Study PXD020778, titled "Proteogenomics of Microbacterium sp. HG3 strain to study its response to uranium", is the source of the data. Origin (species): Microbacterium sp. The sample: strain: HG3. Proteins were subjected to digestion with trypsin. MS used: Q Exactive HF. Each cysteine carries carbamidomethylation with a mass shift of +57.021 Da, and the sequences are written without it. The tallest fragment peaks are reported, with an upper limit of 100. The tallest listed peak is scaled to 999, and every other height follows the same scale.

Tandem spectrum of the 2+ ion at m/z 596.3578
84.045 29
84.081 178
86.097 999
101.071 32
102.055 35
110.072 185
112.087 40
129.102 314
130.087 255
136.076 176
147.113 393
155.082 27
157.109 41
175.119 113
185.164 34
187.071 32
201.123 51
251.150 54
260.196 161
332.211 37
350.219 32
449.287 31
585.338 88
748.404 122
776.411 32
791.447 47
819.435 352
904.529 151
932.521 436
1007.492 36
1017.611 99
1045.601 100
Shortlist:
- RVSIEYALIK, probability 0.99
Monoisotopic mass: 1190.7023 Da | Precursor mass error: -1.1 ppm | Matched intensity: 85% | Bond coverage: 5 of 9 | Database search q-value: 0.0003 | Measured neutral mass: 1190.701 Da
Assigned peaks: Imm-L/I = 86.097, b8 = 932.521, y1 = 147.113, b7 = 819.435, y1-H2O = 129.102, y1-NH3 = 130.087, Imm-K-NH3 = 84.081, Imm-Y = 136.076, y2 = 260.196, a8 = 904.529, b6 = 748.404, b9 = 1045.601, y9-H2O = 1017.611, b5 = 585.338, int SI = 201.123, a7 = 791.447, Imm-R-NH3 = 112.087, Imm-E = 102.055, Imm-E-H2O = 84.045